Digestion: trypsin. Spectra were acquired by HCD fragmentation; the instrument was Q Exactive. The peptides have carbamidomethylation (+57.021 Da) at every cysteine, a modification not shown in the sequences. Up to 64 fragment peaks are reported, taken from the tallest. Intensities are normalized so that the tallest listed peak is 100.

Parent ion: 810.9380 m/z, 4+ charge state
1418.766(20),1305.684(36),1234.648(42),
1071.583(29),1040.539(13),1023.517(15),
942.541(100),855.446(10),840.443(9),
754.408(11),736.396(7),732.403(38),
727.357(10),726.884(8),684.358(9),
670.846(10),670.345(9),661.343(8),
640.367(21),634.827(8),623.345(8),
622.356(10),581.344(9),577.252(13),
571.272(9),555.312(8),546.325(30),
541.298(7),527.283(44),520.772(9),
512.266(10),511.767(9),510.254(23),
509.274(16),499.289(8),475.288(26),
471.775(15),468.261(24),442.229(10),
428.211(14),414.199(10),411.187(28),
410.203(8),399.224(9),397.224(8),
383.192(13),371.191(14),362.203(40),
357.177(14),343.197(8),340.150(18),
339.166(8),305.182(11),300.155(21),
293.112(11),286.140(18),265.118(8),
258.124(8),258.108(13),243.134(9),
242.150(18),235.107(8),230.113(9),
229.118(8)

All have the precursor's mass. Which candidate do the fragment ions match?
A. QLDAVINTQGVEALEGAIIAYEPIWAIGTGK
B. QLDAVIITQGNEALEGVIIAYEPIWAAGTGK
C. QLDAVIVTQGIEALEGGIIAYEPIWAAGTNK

Select A (QLDAVINTQGVEALEGAIIAYEPIWAIGTGK). Match counts for b and y ions: 18 for A, 7 for B and 6 for C.

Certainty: firm, 99%
Fragment matches: 942.541 is y9, 527.283 is b5, 1234.648 is y11, 362.203 is y4, 732.403 is y7, 1305.684 is y12, 546.325 is y6, 1071.583 is y10, 411.187 is b4-17, 475.288 is y5, 468.261 is internal PIWA, 510.254 is b5-17, 300.155 is internal LDA, 640.367 is b6, 1418.766 is y13, 286.140 is internal DAV, 340.150 is b3-17, 242.150 is b2, 509.274 is b5-18, 1023.517 is b10-17, 471.775 is y9^2, 428.211 is b4, 371.191 is internal ALEG, 357.177 is b3, 258.108 is internal EGA, 1040.539 is b10, 293.112 is internal YE, 305.182 is y3, 754.408 is b7, 622.356 is b6-18, 414.199 is internal QGVE, 243.134 is internal LE, 399.224 is internal LDAV, 581.344 is internal PIWAI, 230.113 is internal TQ, 410.203 is b4-18, 258.124 is internal WA, 499.289 is a5, 339.166 is b3-18, 265.118 is internal YE-28, 229.118 is internal LD, 623.345 is b6-17, 343.197 is internal AIGT, 397.224 is internal PIW, 235.107 is internal AY, 736.396 is b7-18